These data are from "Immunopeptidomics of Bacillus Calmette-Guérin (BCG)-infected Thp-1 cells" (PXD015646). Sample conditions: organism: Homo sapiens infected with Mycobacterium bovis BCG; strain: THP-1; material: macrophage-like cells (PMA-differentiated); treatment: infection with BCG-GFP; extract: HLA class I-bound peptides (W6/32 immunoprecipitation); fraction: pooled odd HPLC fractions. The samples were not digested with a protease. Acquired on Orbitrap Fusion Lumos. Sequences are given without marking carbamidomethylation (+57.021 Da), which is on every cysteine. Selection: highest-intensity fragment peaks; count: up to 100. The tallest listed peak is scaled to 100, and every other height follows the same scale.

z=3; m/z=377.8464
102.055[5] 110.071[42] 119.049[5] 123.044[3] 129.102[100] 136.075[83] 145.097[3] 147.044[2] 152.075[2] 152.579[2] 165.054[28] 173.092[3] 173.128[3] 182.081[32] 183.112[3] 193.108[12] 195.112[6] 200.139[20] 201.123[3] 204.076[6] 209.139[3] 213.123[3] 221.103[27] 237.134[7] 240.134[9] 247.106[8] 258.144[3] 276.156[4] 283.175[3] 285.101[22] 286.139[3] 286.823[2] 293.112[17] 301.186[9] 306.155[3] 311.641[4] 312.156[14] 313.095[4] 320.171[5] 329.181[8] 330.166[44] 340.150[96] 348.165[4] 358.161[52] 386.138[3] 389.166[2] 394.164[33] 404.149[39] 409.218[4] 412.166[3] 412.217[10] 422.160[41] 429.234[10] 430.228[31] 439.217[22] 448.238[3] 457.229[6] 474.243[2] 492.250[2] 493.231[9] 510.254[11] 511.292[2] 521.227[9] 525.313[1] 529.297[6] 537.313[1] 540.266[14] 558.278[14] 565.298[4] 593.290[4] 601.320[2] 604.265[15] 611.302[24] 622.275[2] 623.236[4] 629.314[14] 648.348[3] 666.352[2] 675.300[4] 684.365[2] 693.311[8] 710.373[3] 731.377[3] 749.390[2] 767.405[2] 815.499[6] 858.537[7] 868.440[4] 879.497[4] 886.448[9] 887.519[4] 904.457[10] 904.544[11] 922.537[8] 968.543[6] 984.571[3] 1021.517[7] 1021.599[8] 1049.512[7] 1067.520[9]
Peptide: HM[+15.9949]HVTAKEY (99%)
Mods: oxidation on M2 | Calculated mass: 1130.5179 Da | Bond coverage: 6 of 8 | Order taken from the database: H1-M2, K7-E8
Assignments:
182.081,y1+
439.217,y3+
510.254,y4+
611.302,y5+
306.155,y5++
710.373,y6+
285.101,b2+
422.160,b3+
521.227,b4+
622.275,b5+
311.641,b5++
693.311,b6+
293.112,y2-H2O+
493.231,y4-NH3+
593.290,y5-H2O+
221.103,b2-CH4SO+
358.161,b3-CH4SO+
404.149,b3-H2O+
457.229,b4-CH4SO+
558.278,b5-CH4SO+
604.265,b5-H2O+
629.314,b6-CH4SO+
675.300,b6-H2O+
886.448,b8-CH4SO+
394.164,a3+
283.175,internal-TAK-H2O
301.186,internal-TAK
329.181,internal-AKE
409.218,internal-HVTA
430.228,internal-TAKE
102.055,Imm-E
110.071,Imm-H
136.075,Imm-Y